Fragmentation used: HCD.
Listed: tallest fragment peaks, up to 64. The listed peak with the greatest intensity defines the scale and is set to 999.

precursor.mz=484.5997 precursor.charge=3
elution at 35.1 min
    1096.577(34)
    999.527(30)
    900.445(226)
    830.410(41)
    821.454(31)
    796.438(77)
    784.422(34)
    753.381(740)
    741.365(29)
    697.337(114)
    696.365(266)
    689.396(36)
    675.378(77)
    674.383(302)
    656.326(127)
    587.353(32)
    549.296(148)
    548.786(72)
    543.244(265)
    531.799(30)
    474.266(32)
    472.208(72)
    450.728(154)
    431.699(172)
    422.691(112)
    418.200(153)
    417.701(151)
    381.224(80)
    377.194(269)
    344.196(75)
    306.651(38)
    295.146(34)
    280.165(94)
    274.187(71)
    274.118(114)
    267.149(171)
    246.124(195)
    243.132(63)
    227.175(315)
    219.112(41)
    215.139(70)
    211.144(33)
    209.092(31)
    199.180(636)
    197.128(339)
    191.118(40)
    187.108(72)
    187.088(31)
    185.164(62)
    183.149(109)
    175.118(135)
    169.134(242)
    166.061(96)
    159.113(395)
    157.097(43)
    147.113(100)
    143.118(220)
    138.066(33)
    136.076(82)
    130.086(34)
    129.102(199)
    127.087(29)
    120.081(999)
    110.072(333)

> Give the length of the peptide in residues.
Peptide length = 12 residues.

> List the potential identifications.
{"LLEPVFPIAC[Carbamidomethyl]HR": "99%"}

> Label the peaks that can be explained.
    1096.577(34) y9
    999.527(30) unassigned
    900.445(226) y7
    830.410(41) unassigned
    821.454(31) unassigned
    796.438(77) unassigned
    784.422(34) unassigned
    753.381(740) y6
    741.365(29) unassigned
    697.337(114) unassigned
    696.365(266) unassigned
    689.396(36) unassigned
    675.378(77) unassigned
    674.383(302) unassigned
    656.326(127) y5
    587.353(32) unassigned
    549.296(148) unassigned
    548.786(72) y9++
    543.244(265) y4
    531.799(30) unassigned
    474.266(32) unassigned
    472.208(72) y3
    450.728(154) y7++
    431.699(172) unassigned
    422.691(112) unassigned
    418.200(153) unassigned
    417.701(151) unassigned
    381.224(80) unassigned
    377.194(269) y6++
    344.196(75) int. PVF
    306.651(38) unassigned
    295.146(34) unassigned
    280.165(94) unassigned
    274.187(71) unassigned
    274.118(114) unassigned
    267.149(171) unassigned
    246.124(195) unassigned
    243.132(63) int. LE
    227.175(315) b2
    219.112(41) unassigned
    215.139(70) int. LE-CO
    211.144(33) int. PI
    209.092(31) unassigned
    199.180(636) a2
    197.128(339) int. PV
    191.118(40) unassigned
    187.108(72) unassigned
    187.088(31) unassigned
    185.164(62) unassigned
    183.149(109) int. PI-CO
    175.118(135) y1
    169.134(242) int. PV-CO
    166.061(96) unassigned
    159.113(395) unassigned
    157.097(43) unassigned
    147.113(100) unassigned
    143.118(220) unassigned
    138.066(33) unassigned
    136.076(82) unassigned
    130.086(34) unassigned
    129.102(199) unassigned
    127.087(29) unassigned
    120.081(999) imm. F
    110.072(333) imm. H